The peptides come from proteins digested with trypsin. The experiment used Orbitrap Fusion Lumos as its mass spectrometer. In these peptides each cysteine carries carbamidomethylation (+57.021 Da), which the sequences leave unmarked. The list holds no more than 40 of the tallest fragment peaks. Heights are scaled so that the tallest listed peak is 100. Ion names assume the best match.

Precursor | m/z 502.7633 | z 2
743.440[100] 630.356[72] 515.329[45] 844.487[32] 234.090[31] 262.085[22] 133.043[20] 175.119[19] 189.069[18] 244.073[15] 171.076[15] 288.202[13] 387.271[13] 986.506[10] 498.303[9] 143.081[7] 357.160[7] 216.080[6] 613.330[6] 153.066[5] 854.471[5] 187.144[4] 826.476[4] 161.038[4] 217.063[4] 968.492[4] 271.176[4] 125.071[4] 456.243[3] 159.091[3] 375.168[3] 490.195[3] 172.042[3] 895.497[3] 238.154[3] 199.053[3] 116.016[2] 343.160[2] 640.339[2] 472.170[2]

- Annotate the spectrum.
  175.12 = y1 +R | 288.20 = y2 +I | 387.27 = y3 +V | 515.33 = y4 +Q | 630.36 = y5 +D | 743.44 = y6 +L | 844.49 = y7 +T | 262.09 = b2 +CT | 375.17 = b3 +L | 490.20 = b4 +D | 271.18 = y2-NH3 | 498.30 = y4-NH3 | 613.33 = y5-NH3 | 826.48 = y7-H2O | 244.07 = b2-H2O | 357.16 = b3-H2O | 133.04 = a1 | 234.09 = a2 | 343.16 = int DQV | 456.24 = int LDQV

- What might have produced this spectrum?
  - CTLDQVIR (confident, 99%)

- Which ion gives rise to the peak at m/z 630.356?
  m/z 630.356 represents y5, namely the last 5 residues (DQVIR), charge 1+.